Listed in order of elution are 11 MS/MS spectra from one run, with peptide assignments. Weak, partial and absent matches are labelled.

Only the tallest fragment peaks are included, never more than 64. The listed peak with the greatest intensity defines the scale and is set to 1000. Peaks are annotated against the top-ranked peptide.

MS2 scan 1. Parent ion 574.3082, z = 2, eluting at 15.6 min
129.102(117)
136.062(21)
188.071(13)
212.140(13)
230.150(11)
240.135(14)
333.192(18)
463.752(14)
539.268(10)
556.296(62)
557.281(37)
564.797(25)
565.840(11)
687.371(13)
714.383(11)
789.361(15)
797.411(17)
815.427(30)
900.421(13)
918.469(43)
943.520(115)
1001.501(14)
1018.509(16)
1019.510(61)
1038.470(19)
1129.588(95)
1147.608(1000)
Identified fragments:
333.192	y2
918.469	y7
1019.510	y8
230.150	b2
687.371	b6
815.427	b7
943.520	b8
1001.501	y8-H2O
212.140	b2-H2O
797.411	b7-H2O
463.752	b8-NH3++
1147.608	precursor
Candidate: KTAEEKQKW 98%
Protein's organism: Homo sapiens

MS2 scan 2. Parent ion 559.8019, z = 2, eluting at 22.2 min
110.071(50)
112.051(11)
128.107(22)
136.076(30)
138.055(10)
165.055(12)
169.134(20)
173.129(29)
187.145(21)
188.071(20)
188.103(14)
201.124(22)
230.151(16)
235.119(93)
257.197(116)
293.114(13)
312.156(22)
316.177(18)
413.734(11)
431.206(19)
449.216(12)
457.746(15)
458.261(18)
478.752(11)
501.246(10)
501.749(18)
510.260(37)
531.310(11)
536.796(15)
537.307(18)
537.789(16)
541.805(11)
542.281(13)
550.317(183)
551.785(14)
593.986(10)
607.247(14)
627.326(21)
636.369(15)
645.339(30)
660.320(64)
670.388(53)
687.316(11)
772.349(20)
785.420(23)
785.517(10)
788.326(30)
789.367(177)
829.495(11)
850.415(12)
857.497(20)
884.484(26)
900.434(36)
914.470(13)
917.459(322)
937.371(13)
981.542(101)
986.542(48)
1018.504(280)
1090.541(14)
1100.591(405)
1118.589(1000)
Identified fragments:
670.388	y7
785.420	y8
884.484	y9
981.542	y10
235.119	b2
449.216	b4
645.339	b6
316.177	b3-H2O
431.206	b4-H2O
627.326	b6-H2O
413.734	b8-H2O++
110.071	H immonium
Candidate: HPVDPVKANAA 90%
Protein's organism: Homo sapiens

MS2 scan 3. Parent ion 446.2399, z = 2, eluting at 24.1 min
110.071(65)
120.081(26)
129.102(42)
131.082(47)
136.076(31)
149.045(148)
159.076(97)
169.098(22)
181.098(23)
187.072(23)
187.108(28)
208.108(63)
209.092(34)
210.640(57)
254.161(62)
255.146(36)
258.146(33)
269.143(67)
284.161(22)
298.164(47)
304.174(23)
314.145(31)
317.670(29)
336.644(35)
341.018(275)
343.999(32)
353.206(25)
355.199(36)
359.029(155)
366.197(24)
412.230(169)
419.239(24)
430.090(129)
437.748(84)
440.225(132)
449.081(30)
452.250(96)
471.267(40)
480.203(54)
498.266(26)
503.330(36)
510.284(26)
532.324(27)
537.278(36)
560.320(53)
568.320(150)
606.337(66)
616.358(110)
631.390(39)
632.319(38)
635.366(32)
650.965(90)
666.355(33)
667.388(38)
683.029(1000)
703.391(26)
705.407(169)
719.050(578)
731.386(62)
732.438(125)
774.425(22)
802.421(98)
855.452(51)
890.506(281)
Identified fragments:
258.146	y3
355.199	y4
452.250	y5
705.407	y7
353.206	y7++
187.072	b2
440.225	b4
537.278	b5
269.143	b5++
317.670	b6++
731.386	b7
366.197	b7++
802.421	b8
159.076	a2
412.230	a4
703.391	a7
774.425	a8
Candidate: DAPRPPPAA 90%
Protein's organism: Homo sapiens

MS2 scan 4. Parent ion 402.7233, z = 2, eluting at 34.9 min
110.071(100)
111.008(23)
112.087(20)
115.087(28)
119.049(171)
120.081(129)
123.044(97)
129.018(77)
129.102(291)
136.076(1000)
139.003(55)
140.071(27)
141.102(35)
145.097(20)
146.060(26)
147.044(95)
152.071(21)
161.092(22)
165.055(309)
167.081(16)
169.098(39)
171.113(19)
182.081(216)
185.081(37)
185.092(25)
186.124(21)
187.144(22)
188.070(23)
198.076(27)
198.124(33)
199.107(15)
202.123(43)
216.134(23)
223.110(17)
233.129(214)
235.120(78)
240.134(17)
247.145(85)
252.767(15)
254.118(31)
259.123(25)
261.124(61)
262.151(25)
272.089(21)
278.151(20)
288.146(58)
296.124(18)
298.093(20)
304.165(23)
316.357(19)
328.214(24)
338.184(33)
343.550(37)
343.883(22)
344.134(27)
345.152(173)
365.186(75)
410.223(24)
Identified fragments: nothing assigned
Candidate: unknown

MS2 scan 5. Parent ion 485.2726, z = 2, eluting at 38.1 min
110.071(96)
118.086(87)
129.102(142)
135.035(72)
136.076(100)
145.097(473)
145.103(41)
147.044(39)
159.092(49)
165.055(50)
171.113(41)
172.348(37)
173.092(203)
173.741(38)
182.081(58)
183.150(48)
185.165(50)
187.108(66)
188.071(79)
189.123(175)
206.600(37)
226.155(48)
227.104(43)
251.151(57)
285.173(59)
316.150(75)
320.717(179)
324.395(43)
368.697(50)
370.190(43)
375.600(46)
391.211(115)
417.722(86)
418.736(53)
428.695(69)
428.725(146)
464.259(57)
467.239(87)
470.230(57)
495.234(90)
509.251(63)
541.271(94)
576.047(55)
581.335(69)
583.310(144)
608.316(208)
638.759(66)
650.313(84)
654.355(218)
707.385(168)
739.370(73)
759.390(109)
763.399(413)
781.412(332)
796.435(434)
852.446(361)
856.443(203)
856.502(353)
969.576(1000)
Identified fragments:
118.086	y1
189.123	y2
759.390	y7
856.443	y8
428.725	y8++
781.412	b7
391.211	b7++
852.446	b8
763.399	b7-H2O
417.722	b8-H2O++
183.150	a2
Candidate: LPLERGDAV 60%; or anything else 40%

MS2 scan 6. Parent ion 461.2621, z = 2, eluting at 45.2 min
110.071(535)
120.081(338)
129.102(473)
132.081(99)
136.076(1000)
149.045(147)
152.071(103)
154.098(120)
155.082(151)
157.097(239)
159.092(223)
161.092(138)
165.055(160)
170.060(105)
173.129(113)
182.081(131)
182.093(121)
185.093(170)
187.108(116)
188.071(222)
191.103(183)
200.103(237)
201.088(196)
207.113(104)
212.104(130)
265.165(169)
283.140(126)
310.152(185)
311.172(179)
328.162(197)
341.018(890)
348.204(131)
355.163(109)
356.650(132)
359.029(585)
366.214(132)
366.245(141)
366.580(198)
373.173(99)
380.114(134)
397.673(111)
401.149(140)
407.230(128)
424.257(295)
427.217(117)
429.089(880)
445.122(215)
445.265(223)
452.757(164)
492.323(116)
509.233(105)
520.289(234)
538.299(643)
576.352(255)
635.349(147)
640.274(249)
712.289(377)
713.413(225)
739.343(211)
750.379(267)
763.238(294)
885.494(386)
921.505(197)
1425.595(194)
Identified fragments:
191.103	y2
328.162	y3
538.299	y5
200.103	b2
366.214	b7++
310.152	y3-H2O
520.289	y5-H2O
182.093	b2-H2O
576.352	b6-H2O
713.413	b7-H2O
110.071	H immonium
Candidate: QAALPLHTA 80%; or anything else 20%

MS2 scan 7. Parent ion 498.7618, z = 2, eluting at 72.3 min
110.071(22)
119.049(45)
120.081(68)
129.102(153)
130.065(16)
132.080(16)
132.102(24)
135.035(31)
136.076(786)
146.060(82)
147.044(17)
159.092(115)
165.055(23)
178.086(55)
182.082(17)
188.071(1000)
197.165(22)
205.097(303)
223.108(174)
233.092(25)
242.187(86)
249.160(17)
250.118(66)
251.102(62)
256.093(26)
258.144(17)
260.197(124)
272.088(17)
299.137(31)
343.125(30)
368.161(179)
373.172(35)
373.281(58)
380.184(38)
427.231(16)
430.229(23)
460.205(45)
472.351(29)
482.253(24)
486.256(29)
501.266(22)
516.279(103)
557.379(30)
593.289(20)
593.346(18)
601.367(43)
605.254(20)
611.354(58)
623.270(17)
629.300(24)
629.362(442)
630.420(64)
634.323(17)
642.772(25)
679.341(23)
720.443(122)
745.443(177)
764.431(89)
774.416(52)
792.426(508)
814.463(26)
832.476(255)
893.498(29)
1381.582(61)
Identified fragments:
205.097	y1
368.161	y2
516.279	b6
629.362	b7
792.426	b8
427.231	b5-H2O
611.354	b7-H2O
774.416	b8-H2O
601.367	a7
764.431	a8
136.076	Y immonium
159.092	W immonium
Candidate: KAGSTALYW 80%; or anything else 20%
Looks chimeric with: YSDSAVLKL (2+), giving y1 132.102, b2 251.102, y2 260.197, y3 373.281, y4 472.351, b6 623.270, y6 630.420, y7 745.443, y8 832.476

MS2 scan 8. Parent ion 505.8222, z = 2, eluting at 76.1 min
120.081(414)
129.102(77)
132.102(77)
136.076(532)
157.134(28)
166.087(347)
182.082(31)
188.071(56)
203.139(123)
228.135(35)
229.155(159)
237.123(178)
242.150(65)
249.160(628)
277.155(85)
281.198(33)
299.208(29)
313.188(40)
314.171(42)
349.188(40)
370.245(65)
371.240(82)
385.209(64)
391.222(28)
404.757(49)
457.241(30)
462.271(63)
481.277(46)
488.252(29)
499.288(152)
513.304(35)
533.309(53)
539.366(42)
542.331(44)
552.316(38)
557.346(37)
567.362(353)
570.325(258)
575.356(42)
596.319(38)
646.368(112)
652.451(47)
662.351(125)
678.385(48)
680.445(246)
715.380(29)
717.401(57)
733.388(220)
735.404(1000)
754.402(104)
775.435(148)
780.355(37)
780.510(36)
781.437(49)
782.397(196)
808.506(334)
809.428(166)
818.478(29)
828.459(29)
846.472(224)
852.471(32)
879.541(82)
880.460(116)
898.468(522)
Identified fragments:
132.102	y1
203.139	y2
567.362	b5
680.445	b6
808.506	b7
404.757	b7++
879.541	b8
313.188	y3-H2O
314.171	y3-NH3
539.366	a5
652.451	a6
780.510	a7
Candidate: TRPVIIQAL 75%; or anything else 25%
Looks chimeric with: LYGKIAEAF (2+), giving y1 166.087, y2 237.123, b2 277.155, b4 462.271, b5 575.356, y6 678.385, y7 735.404, b7 775.435, b8 846.472, y8 898.468

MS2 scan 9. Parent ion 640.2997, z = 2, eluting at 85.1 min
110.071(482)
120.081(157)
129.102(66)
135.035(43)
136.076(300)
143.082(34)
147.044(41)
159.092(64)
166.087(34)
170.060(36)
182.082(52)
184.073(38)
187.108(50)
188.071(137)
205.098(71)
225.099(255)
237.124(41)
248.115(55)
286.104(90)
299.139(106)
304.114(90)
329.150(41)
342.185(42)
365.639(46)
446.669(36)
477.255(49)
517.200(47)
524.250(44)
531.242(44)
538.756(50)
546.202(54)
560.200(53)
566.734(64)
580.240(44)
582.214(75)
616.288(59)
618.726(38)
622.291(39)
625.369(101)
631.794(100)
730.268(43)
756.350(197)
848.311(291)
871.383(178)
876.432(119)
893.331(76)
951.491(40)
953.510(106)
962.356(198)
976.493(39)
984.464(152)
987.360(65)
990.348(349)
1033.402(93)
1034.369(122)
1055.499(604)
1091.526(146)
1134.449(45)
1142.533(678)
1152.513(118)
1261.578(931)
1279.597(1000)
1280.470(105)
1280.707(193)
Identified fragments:
205.098	y1
756.350	y5
871.383	y6
984.464	y7
1055.499	y8
1142.533	y9
225.099	b2
524.250	b5
1279.597	precursor
110.071	H immonium
136.076	Y immonium
159.092	W immonium
Candidate: HSALDMTRYW 99%
Protein's organism: Homo sapiens

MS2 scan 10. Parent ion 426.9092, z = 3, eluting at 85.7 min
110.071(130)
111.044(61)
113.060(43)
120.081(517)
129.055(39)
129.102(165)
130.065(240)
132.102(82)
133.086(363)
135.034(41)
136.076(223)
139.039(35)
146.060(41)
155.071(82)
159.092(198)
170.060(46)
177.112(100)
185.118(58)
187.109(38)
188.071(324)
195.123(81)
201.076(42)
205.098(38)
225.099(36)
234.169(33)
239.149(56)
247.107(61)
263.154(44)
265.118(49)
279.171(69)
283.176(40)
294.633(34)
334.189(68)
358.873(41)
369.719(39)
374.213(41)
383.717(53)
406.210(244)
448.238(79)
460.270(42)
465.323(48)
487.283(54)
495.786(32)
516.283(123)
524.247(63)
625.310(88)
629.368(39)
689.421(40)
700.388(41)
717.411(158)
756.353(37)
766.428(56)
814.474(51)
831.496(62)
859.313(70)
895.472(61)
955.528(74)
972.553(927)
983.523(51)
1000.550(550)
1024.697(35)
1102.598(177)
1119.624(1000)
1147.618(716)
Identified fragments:
132.102	y1
279.171	y2
717.411	b5
814.474	b6
1000.550	b7
1147.618	b8
700.388	b5-NH3
983.523	b7-NH3
689.421	a5
972.553	a7
1119.624	a8
120.081	F immonium
159.092	W immonium
Candidate: RRFKEPWFL 90%

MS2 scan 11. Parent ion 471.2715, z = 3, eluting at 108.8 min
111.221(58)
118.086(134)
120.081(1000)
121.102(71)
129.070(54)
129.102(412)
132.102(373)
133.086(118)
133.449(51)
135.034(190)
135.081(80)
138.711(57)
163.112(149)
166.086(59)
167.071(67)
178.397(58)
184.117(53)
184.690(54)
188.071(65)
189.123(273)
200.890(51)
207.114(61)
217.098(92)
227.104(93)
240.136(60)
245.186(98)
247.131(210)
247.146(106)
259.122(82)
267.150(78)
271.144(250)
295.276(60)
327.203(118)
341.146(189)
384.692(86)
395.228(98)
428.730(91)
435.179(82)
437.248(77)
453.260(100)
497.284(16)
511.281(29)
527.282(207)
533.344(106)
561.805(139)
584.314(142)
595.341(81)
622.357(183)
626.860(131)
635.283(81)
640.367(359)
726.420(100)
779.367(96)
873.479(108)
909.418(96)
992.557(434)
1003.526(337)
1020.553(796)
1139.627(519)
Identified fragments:
132.102	y1
245.186	y2
533.344	b4
873.479	b7
437.248	b7++
1020.553	b8
584.314	b9++
428.730	b7-NH3++
1003.526	b8-NH3
992.557	a8
341.146	internal PEN
635.283	internal PENFF
120.081	F immonium
Candidate: KIKYPENFFLL 95%

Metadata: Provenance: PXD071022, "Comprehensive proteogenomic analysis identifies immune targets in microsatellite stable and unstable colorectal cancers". Species: Homo sapiens. The sample: material: primary tumor tissue (colon); clinical group: colorectal adenocarcinoma; extract: HLA class I peptides (W6/32 immunoprecipitation). Proteolytic digestion was not part of the sample preparation. Measured on Orbitrap Ascend.